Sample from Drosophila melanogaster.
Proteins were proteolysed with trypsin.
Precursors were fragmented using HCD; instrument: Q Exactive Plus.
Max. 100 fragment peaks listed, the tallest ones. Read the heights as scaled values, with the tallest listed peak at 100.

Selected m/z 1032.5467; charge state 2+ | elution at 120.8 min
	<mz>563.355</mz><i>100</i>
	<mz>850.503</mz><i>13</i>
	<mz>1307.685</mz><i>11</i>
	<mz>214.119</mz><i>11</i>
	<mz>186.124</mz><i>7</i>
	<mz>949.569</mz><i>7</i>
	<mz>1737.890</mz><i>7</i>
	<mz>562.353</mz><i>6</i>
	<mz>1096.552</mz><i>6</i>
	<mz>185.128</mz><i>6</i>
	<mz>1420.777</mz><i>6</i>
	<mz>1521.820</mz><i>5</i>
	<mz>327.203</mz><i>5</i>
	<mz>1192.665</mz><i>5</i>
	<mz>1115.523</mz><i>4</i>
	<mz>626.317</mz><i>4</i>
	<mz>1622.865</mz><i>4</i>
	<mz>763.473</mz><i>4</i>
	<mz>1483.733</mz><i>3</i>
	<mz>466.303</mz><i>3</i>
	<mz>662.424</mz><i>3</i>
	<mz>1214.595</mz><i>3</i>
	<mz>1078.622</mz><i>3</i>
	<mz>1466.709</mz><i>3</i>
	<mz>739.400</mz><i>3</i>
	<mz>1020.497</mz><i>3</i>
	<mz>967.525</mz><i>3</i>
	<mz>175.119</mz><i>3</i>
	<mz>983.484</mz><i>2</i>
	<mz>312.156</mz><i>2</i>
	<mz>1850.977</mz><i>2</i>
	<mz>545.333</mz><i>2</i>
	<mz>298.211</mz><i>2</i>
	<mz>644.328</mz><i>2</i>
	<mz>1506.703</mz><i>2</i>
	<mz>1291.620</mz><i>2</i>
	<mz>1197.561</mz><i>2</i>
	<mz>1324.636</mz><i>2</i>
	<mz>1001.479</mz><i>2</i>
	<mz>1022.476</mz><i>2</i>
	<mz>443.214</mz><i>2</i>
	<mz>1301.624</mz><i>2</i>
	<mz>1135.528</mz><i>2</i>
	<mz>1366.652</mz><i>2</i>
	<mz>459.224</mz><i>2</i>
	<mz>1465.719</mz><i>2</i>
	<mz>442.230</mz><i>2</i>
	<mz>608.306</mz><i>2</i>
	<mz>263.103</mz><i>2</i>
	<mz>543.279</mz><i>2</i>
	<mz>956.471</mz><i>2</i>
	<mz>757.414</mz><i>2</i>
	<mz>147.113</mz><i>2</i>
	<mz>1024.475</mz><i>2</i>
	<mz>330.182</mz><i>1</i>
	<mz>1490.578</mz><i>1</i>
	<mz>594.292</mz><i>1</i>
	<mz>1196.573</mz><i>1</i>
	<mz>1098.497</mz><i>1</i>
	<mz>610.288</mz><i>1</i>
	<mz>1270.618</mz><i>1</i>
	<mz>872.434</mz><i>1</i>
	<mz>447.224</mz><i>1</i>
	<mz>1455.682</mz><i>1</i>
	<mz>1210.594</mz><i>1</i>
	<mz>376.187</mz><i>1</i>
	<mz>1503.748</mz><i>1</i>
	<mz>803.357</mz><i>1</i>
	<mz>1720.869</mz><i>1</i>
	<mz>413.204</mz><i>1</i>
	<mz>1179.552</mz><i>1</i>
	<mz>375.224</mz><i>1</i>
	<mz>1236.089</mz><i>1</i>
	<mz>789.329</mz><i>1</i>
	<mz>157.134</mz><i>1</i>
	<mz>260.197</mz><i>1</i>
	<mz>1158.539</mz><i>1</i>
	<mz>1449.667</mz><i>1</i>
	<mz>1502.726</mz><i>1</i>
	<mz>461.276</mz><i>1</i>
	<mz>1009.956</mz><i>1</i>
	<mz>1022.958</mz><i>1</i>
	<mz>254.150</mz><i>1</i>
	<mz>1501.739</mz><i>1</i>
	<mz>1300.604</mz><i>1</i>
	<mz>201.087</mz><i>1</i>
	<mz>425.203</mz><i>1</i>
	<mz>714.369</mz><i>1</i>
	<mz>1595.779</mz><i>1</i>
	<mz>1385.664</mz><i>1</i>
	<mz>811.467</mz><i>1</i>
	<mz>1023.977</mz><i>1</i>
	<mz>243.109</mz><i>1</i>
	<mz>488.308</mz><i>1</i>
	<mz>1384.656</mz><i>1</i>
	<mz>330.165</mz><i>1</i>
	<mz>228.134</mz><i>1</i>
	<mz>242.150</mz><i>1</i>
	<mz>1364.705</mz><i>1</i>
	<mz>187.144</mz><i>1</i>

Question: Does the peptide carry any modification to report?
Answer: Yes. Modification entry: a heavy SILAC label on R19.

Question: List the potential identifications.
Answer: NVIDTTLDNEVSTVPPAIR(+10.01) [0.99]

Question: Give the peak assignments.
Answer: 185.128 -> y1 | 298.211 -> y2 | 466.303 -> y4 | 563.355 -> y5 | 662.424 -> y6 | 763.473 -> y7 | 850.503 -> y8 | 949.569 -> y9 | 1078.622 -> y10 | 1192.665 -> y11 | 1307.685 -> y12 | 1420.777 -> y13 | 1521.820 -> y14 | 1622.865 -> y15 | 1737.890 -> y16 | 1850.977 -> y17 | 214.119 -> b2 | 327.203 -> b3 | 442.230 -> b4 | 543.279 -> b5 | 644.328 -> b6 | 757.414 -> b7 | 872.434 -> b8 | 1115.523 -> b10 | 1214.595 -> b11 | 1301.624 -> b12 | 1501.739 -> b14 | 1720.869 -> y16-NH3 | 425.203 -> b4-NH3 | 626.317 -> b6-H2O | 739.400 -> b7-H2O | 1098.497 -> b10-NH3 | 1196.573 -> b11-H2O | 1197.561 -> b11-NH3 | 1384.656 -> b13-H2O | 1483.733 -> b14-H2O | 186.124 -> a2 | 312.156 -> int IDT-H2O | 330.165 -> int IDT | 1385.664 -> b13-H2O iso1

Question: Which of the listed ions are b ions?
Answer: b2, b3, b4, b5, b6, b7, b8, b10, b11, b12 and b14.

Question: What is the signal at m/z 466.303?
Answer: m/z 466.303 represents y4, namely the last 4 residues (PAIR), charge 1+.

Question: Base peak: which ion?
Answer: You are looking at y5 at m/z 563.355, which corresponds to the last 5 residues (PPAIR), charge 1+.